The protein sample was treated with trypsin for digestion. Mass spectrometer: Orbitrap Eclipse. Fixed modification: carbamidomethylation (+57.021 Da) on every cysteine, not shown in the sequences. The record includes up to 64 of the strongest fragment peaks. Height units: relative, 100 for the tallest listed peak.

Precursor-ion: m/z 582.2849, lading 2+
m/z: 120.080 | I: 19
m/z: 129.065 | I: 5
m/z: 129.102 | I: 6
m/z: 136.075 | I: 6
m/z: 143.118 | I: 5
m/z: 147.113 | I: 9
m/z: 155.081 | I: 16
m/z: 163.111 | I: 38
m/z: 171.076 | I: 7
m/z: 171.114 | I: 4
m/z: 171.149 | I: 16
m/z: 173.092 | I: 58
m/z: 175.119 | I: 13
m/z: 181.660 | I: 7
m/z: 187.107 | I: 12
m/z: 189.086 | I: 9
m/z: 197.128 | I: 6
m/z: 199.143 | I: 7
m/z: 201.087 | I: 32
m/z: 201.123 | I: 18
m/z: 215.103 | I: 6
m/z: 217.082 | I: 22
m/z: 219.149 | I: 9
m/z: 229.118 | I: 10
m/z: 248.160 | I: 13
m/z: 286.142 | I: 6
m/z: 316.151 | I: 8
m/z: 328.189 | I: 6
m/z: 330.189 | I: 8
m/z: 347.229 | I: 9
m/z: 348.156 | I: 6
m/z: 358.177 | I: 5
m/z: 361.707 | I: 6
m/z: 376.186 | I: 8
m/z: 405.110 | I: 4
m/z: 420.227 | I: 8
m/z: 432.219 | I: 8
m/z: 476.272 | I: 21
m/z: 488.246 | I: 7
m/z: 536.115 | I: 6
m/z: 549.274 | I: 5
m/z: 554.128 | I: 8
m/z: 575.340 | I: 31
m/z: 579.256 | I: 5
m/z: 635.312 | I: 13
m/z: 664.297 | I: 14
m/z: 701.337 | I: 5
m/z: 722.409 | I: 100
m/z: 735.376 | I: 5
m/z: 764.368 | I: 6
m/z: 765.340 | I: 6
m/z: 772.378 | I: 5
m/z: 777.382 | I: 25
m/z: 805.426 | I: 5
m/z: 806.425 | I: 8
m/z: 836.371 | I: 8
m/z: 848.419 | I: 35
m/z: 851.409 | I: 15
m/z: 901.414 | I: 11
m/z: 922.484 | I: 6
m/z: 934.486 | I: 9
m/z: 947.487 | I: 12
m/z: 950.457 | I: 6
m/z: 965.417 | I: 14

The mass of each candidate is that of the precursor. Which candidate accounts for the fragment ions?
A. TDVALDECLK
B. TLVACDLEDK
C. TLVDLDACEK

The answer is A. Compare the matched b and y ions: 9 for A, 1 for B and 1 for C.

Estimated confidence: 0.99
Ion assignments: 129.102 y1-H2O, 147.113 y1, 189.086 a2, 217.082 b2, 316.151 b3, 420.227 y3, 549.274 y4, 664.297 y5, 777.382 y6, 848.419 y7, 947.487 y8